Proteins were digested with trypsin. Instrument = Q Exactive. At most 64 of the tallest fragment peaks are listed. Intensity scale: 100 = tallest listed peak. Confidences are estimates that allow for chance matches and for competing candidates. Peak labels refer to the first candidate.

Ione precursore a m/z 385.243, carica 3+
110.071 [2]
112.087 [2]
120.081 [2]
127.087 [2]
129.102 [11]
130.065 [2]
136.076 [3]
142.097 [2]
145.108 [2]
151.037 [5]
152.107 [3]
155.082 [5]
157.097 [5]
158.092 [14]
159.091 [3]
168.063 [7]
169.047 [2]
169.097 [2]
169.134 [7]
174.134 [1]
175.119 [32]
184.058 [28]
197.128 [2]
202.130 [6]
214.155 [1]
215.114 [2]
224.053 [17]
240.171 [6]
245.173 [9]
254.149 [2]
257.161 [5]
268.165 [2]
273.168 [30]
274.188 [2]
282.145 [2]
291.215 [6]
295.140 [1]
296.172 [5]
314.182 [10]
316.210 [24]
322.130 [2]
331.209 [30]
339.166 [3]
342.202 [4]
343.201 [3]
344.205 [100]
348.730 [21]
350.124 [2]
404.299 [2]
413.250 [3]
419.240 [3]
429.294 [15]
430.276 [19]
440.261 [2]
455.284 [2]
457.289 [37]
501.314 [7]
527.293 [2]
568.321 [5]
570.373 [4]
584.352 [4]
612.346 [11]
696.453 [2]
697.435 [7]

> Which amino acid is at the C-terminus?
Arginine, i.e. R.

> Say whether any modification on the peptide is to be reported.
Yes. To report: an iTRAQ 4-plex tag on the N-terminus and dehydration on T6.

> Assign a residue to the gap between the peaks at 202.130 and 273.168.
The residue mass of alanine (A) is 71.037, which matches the gap of 71.038.

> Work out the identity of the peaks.
175.119 [y(1) +R], 274.188 [y(2) +V], 331.209 [y(3) +G], 430.276 [y(4) +V], 501.314 [y(5) +A], 584.352 [y(6) +T(-h2o)], 697.435 [y(7) +I], 202.130 [b(1) +(itraq4)-G], 273.168 [b(2) +A], 344.205 [b(3) +A], 457.289 [b(4) +L], 570.373 [b(5) +I], 158.092 [y(1)-NH3], 257.161 [y(2)-NH3], 314.182 [y(3)-NH3], 413.250 [y(4)-NH3], 174.134 [a(1)], 245.173 [a(2)], 316.210 [a(3)], 429.294 [a(4)], 127.087 [int T(-h2o)A-CO], 129.102 [int VG-CO], 155.082 [int T(-h2o)A], 157.097 [int VG], 169.134 [int IT(-h2o)-CO], 197.128 [int IT(-h2o)], 254.149 [int T(-h2o)AV], 268.165 [int IT(-h2o)A], 112.087 [imm R-NH3], 145.108 [whole tag]

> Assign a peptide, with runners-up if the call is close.
1) (itraq4)-GAALIT(-h2o)AVGVR	0.90